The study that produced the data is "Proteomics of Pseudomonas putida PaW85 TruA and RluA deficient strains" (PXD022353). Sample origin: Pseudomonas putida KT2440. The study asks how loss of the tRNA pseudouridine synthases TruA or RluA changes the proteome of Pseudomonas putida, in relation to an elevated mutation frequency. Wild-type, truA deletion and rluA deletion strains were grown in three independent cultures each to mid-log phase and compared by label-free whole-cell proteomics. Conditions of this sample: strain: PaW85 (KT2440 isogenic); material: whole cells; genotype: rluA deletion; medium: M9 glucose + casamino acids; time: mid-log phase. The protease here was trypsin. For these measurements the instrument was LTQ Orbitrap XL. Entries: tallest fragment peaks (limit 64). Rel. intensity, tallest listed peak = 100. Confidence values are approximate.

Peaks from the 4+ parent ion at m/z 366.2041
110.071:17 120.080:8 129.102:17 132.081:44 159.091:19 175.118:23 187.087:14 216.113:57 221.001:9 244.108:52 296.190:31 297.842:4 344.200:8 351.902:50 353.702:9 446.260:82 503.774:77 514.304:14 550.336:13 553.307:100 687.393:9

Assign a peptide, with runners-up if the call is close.
LGWVDGKDFLRR
Est. probability: 0.99
Close rivals: n/a

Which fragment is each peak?
y9++ = 553.31, y7++ = 446.26, y8++ = 503.77, internal-GW-CO = 216.11, internal-GW = 244.11, y4++ = 296.19, y1 = 175.12, W immonium = 159.09, y5++ = 353.70, F immonium = 120.08, y7+++ = 297.84

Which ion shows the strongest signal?
m/z 553.307 represents y9++, namely the last 9 residues (VDGKDFLRR), charge 2+.

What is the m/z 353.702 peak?
The peak at m/z 353.702 is the ion y5++, which here means the last 5 residues (DFLRR), charge 2+.

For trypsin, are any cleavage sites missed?
Missed cleavage count: 2; located after K7 and R11.